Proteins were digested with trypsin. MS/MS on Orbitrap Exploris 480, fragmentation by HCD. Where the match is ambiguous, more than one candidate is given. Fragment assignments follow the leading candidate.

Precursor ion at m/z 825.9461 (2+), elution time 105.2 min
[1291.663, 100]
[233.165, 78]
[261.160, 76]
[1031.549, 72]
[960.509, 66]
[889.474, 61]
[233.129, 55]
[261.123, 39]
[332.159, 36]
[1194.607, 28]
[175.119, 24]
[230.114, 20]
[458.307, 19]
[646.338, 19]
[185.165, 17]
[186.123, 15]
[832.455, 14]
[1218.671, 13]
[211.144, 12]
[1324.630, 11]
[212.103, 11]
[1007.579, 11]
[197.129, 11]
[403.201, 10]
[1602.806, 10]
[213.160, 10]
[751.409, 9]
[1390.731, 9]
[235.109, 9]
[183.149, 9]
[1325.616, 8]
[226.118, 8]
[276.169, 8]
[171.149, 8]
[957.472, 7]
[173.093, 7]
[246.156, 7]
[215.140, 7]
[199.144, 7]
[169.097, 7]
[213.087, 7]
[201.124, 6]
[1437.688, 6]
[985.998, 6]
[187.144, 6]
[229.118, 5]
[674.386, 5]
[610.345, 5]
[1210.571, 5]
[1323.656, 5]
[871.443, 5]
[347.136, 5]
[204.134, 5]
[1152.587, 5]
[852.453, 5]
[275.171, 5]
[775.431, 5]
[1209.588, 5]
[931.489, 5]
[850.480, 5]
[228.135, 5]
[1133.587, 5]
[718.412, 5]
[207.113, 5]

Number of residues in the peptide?
Number of residues: 16.

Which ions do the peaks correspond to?
175.119 y1
246.156 y2
458.307 y4
674.386 y6
775.431 y7
832.455 y8
889.474 y9
960.509 y10
1031.549 y11
1194.607 y12
1291.663 y13
646.338 y13++
1390.731 y14
261.160 b2
233.165 a2
185.165 internal-IV-CO
197.129 internal-VP
201.124 internal-DL-CO
207.113 internal-YA-CO
213.160 internal-IV
229.118 internal-DL
233.129 internal-PY-CO
235.109 internal-YA
261.123 internal-PY
332.159 internal-PYA
403.201 internal-PYAA

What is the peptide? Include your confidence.
1. FIVPYAAGGTTDLVAR [99%]

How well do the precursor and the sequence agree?
Calculation gives m/z 825.9461, hence an error of 0.0 ppm.

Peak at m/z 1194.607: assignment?
Identity of m/z 1194.607: y12 - the last 12 residues (YAAGGTTDLVAR), charge 1+.

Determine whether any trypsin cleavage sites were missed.
No, none.

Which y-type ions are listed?
y1, y2, y4, y6, y7, y8, y9, y10, y11, y12, y13 and y14.